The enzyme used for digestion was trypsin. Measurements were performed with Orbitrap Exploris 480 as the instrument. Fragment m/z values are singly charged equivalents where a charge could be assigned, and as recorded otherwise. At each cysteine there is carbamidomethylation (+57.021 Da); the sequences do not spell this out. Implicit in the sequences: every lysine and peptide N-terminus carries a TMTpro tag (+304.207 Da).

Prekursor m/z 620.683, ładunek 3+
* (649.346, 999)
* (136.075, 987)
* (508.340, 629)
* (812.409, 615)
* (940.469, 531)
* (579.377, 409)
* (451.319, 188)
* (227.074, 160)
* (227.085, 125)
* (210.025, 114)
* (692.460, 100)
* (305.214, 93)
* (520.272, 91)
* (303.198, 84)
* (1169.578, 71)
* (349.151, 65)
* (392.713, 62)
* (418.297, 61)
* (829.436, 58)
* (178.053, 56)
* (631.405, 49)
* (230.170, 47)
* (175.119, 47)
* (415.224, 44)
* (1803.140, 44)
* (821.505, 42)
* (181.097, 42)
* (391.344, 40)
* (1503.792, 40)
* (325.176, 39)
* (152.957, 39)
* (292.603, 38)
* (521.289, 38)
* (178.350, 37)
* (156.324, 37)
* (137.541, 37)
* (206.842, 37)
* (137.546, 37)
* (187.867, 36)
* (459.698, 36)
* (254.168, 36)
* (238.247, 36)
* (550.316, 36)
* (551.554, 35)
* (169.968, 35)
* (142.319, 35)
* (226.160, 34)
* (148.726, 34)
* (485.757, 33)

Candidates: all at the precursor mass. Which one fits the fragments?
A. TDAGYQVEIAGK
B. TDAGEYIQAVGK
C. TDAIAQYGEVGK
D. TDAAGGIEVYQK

Best fit: A
How many b and y ions does each candidate match? 10 for A, 5 for B, 4 for C and 4 for D.

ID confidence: near certain
Peak assignments:
immonium Y	136.075
y1++	226.160
whole tag	305.214
int GYQ	349.151
y1	451.319
y2	508.340
b2	521.289
y3	579.377
b4	649.346
y4	692.460
b5	812.409
y5	821.505
b6	940.469